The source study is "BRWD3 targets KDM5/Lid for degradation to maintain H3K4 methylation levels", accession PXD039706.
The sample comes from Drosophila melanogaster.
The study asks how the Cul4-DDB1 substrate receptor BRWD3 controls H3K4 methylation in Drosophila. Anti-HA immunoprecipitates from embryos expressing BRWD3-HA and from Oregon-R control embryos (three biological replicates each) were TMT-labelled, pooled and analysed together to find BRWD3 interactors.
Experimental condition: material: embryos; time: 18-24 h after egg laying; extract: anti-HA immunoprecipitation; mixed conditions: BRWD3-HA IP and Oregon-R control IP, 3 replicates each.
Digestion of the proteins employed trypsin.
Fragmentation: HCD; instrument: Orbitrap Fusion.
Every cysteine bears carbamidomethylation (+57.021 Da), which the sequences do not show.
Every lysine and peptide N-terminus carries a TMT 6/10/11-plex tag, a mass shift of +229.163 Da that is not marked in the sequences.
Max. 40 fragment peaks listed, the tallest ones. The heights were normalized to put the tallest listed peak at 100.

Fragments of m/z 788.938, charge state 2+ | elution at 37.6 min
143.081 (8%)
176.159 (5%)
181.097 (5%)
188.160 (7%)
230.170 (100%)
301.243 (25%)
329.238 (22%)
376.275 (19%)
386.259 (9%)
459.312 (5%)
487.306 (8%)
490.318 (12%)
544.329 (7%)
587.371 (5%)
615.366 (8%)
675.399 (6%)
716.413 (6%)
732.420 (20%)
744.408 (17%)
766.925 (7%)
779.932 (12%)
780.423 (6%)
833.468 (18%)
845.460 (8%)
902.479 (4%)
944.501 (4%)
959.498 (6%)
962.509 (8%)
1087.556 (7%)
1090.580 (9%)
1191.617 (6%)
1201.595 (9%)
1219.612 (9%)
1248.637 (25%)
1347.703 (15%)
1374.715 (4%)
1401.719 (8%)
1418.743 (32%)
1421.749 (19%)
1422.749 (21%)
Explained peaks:
376.275	y1
490.318	y2
675.399	y4
732.420	y5
833.468	y6
962.509	y7
1191.617	y10
1248.637	y11
329.238	b1
386.259	b2
487.306	b3
544.329	b4
615.366	b5
744.408	b6
845.460	b7
902.479	b8
959.498	b9
1087.556	b10
1201.595	b11
944.501	y7-H2O
301.243	a1
459.312	a3
587.371	a5
716.413	a6
779.932	prec-H2O(2+)
780.423	prec-NH3(2+)
230.170	intact tag
Matches: {"VGTGAETGGQNK": 0.99}
PTMs: only the fixed ones; Formula: C60[13C]8H115N17[15N]2O23; Calculated mass: 1575.8622 Da; Matched intensity: 72%; Backbone bonds with an ion: 11 of 11; Source protein: DNA-directed RNA polymerase I subunit RPA1 (RpI1, P91875); Protein positions: 237-248; Protein's organism: Drosophila melanogaster; Observed mass: 1575.861 Da